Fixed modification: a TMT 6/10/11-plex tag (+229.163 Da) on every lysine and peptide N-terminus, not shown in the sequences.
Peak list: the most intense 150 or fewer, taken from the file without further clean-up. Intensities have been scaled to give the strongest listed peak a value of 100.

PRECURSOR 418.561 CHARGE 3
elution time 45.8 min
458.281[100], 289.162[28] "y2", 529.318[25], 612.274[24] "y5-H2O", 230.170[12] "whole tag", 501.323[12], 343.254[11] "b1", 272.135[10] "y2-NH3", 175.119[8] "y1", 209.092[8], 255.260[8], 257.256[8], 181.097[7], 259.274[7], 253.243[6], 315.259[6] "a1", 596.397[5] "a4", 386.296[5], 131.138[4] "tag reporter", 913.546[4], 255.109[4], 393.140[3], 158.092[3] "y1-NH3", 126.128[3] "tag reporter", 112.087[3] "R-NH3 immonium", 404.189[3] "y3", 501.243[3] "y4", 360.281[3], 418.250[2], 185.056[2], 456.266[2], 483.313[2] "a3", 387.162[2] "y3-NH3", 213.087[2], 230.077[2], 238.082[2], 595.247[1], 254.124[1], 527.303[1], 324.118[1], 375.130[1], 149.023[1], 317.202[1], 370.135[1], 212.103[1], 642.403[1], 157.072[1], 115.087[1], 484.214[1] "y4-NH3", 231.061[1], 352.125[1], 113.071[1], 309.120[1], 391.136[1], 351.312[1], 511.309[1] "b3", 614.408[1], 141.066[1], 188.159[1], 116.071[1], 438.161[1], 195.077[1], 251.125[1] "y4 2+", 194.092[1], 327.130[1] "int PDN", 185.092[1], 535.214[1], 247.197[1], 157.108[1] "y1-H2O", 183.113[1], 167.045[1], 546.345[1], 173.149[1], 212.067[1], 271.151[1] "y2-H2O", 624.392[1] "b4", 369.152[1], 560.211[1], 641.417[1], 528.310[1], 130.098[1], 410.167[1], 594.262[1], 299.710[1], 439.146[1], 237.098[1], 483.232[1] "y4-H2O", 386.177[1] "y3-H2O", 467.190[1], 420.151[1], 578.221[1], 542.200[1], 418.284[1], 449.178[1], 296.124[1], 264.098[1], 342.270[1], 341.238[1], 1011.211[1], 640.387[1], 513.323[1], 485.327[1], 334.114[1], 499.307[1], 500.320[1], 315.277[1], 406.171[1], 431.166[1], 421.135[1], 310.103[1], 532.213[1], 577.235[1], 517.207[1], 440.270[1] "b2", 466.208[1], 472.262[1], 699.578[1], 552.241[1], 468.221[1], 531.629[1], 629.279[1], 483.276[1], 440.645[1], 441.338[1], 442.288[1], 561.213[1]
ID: LN(-nh3)ALEPDNR
ID confidence: more likely than not
Neutral mass: 1252.661 Da

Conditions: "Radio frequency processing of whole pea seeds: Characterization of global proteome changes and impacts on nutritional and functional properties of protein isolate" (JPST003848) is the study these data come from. Organism(s): Lathyrus oleraceus subsp. oleraceus. The sample: material: seed protein isolate. Cleaved with trypsin. Which instrument? Q Exactive.